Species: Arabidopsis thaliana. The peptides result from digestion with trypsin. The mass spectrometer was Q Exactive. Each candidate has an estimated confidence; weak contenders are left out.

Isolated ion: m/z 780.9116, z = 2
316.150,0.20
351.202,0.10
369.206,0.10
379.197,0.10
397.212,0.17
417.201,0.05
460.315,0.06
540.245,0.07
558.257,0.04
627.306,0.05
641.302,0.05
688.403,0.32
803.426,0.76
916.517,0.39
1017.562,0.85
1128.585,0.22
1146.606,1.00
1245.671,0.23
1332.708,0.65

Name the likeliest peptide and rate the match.
1. EVSVETIDGGNTIVK: very strong, 99%

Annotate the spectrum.
460.315 -> y4, 688.403 -> y7, 803.426 -> y8, 916.517 -> y9, 1017.562 -> y10, 1146.606 -> y11, 1245.671 -> y12, 1332.708 -> y13, 316.150 -> b3, 1128.585 -> y11-H2O, 397.212 -> b4-H2O, 627.306 -> b6-H2O, 417.201 -> internal SVET

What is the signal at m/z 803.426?
The ion y8 gives the peak at m/z 803.426; it corresponds to the last 8 residues (DGGNTIVK), charge 1+.

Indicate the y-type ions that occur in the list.
y4, y7, y8, y9, y10, y11, y12 and y13.

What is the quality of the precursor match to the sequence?
The calculated m/z is 780.9094, so the error is +2.8 ppm.

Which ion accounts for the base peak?
m/z 1146.606 is labelled y11, which refers to the last 11 residues (ETIDGGNTIVK), charge 1+.